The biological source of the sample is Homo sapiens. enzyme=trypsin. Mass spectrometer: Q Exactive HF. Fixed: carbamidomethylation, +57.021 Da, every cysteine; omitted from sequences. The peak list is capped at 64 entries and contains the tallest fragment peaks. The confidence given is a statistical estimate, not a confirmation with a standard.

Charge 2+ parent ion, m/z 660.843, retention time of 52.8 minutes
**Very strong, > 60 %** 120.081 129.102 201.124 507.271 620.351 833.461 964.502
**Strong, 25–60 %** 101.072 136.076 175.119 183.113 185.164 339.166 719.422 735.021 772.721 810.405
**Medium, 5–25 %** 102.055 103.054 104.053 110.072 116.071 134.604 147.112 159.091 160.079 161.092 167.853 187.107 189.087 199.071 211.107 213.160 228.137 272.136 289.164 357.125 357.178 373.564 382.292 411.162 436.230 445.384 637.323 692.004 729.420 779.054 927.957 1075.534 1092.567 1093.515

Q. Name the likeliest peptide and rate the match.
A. EVQMNVLAFNR
Match probability: 99%

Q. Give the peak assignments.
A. imm(Q) 101.07, a1 102.06, imm(M) 104.05, imm(F) 120.08, y1 175.12, internal VL-28 185.16, a2 201.12, b2-18 211.11, internal VL 213.16, internal VQ 228.14, y2-17 272.14, y2 289.16, b3-18 339.17, b3 357.18, y3 436.23, y4 507.27, y5 620.35, y6 719.42, y7 833.46, y8 964.50, y9-17 1075.53, y9 1092.57

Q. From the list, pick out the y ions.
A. y1, y2, y3, y4, y5, y6, y7, y8 and y9.

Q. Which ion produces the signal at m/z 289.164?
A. The identity of the m/z 289.164 peak is y2: the last 2 residues (NR), charge 1+.

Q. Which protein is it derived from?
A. V-type proton ATPase subunit d 2 (ATP6V0D2, Q8N8Y2), residues 297 to 307.